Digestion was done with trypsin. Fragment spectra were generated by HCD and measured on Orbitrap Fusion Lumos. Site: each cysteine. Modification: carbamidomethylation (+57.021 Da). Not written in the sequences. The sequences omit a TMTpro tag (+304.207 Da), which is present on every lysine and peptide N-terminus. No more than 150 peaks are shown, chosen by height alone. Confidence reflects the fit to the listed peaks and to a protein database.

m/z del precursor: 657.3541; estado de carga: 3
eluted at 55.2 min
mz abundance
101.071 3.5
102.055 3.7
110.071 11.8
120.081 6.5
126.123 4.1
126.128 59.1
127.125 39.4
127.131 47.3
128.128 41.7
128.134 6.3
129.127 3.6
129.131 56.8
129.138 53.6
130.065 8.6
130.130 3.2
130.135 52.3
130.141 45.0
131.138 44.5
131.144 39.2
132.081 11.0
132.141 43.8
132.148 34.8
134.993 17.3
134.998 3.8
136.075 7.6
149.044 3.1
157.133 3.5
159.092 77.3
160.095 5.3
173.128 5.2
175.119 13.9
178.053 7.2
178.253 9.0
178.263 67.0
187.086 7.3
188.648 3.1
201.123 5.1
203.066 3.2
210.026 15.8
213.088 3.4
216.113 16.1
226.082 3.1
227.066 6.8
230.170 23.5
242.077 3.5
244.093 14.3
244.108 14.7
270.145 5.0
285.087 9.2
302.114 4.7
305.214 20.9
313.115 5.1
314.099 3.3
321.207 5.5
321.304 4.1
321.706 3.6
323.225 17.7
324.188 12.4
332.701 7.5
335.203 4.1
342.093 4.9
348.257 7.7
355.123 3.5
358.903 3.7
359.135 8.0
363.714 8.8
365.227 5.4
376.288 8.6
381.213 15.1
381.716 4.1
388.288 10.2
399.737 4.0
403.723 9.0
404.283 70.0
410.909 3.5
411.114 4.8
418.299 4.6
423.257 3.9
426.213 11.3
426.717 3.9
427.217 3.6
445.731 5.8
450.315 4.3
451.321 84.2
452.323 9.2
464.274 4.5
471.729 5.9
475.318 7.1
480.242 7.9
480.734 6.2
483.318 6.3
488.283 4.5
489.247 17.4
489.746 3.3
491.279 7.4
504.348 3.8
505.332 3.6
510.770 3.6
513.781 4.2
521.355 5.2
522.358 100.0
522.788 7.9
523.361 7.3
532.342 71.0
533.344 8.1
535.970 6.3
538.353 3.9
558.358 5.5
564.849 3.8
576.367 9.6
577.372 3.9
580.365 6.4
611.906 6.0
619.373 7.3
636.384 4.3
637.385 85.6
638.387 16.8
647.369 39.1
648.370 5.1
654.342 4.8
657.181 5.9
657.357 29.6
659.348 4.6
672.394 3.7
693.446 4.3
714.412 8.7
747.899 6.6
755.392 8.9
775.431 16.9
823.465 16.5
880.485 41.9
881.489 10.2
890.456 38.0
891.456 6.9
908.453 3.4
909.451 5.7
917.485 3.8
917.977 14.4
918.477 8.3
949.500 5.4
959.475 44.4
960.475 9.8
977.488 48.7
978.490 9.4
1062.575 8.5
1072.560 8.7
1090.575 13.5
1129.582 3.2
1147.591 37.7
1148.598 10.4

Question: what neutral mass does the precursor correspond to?
Result 1969.040 Da; calc: (m/z − 1.00728) × 3.

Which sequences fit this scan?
{"VQN[+0.9840]QDSLGWDAK": "firm"}

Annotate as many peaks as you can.
- y2, 522.358
- y3, 637.385
- y1, 451.321
- imm(W), 159.092
- b2, 532.342
- b1, 404.283
- reporter, 126.128
- reporter, 129.131
- reporter, 129.138
- reporter, 130.135
- b6, 977.488
- reporter, 127.131
- reporter, 130.141
- reporter, 131.138
- b6-H2O, 959.475
- reporter, 132.141
- y5, 880.485
- reporter, 128.128
- reporter, 127.125
- reporter, 131.144
- b3, 647.369
- b5, 890.456
- b8, 1147.591
- reporter, 132.148
- prec^3, 657.357
- tag ion, 305.214
- b4, 775.431
- y3 isotope, 638.387
- y4, 823.465
- GW-CO internal, 216.113
- GW internal, 244.108
- QN[+0.9840] internal, 244.093
- b7, 1090.575
- b8 isotope, 1148.598
- y5 isotope, 881.489
- b6-H2O isotope, 960.475
- b6 isotope, 978.490
- y1 isotope, 452.323
- y4-NH3^2, 403.723
- b7-H2O, 1072.560
- a1, 376.288
- a7, 1062.575
- b2 isotope, 533.344
- GWD internal, 359.135
- y10^3, 480.242
- y2 isotope, 523.361
- a3, 619.373
- b5 isotope, 891.456
- reporter, 128.134
- imm(W) isotope, 160.095
- SL-CO internal, 173.128
- SL internal, 201.123
- b3 isotope, 648.370
- WD internal, 302.114
- y6-H2O^2, 488.283
- reporter, 126.123
- a2, 504.348
- y2-NH3, 505.332
- reporter, 129.127
- imm(Q), 101.071
- DS internal, 203.066
- b8-H2O, 1129.582
- reporter, 130.130